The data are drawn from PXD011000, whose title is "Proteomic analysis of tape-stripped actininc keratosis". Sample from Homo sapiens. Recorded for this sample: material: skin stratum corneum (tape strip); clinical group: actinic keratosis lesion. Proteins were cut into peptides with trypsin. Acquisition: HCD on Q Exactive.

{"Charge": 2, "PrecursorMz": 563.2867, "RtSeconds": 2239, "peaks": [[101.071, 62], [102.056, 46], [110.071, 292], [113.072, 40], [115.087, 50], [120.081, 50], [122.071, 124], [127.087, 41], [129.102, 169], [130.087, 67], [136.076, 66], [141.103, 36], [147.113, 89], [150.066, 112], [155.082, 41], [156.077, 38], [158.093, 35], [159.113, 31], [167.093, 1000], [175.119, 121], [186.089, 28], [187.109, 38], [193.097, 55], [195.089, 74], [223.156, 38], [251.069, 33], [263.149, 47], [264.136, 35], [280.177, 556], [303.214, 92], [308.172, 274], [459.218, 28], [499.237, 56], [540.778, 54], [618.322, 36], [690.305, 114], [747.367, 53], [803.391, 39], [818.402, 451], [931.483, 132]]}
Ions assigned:
  167.09 a1
  280.18 a2
  818.40 y7
  110.07 H immonium
  308.17 b2
  129.10 y1-H2O
  931.48 y8
  303.21 y2
  147.11 y1
  195.09 b1
  130.09 y1-NH3
  747.37 y6
  102.06 E immonium
  618.32 y5
Matches: {"(cam)-HIAEEADRK": "50%", "H(cam)IAEEADRK": "40%"}
The peaks do not settle the modification site.